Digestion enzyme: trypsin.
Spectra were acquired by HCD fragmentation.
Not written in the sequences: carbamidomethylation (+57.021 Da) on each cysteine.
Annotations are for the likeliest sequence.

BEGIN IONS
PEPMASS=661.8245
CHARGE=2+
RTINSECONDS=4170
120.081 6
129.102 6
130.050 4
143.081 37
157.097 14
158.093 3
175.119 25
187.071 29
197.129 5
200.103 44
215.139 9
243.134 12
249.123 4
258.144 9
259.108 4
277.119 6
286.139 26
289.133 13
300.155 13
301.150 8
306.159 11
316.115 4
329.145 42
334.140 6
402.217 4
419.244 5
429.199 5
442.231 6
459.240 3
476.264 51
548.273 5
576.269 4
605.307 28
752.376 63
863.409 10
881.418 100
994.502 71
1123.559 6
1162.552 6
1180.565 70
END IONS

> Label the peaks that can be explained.
y1 at 175.119, y2 at 306.159, y3 at 419.244, y4 at 476.264, y5 at 605.307, y6 at 752.376, y7 at 881.418, y8 at 994.502, y10 at 1180.565, b1 at 143.081, b2 at 200.103, b3 at 329.145, b4 at 442.231, y1-NH3 at 158.093, y2-NH3 at 289.133, y3-NH3 at 402.217, y4-NH3 at 459.240, y7-H2O at 863.409, y10-H2O at 1162.552, a3 at 301.150, internal GE at 187.071, internal EI-CO at 215.139, internal EI at 243.134, internal EF-CO at 249.123, internal EF-H2O at 259.108, internal EF at 277.119, internal GEI at 300.155, internal FEG at 334.140, internal GEIE at 429.199, immonium F at 120.081

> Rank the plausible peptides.
[Carbamyl]-VGEIEFEGLMR
Match confidence: high

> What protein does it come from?
Gamma-adducin (ADD3, Q9UEY8), residues 366 to 376.

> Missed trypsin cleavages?
The peptide contains none.

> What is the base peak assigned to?
m/z 881.418, ion y7, the last 7 residues (EFEGLMR), charge 1+.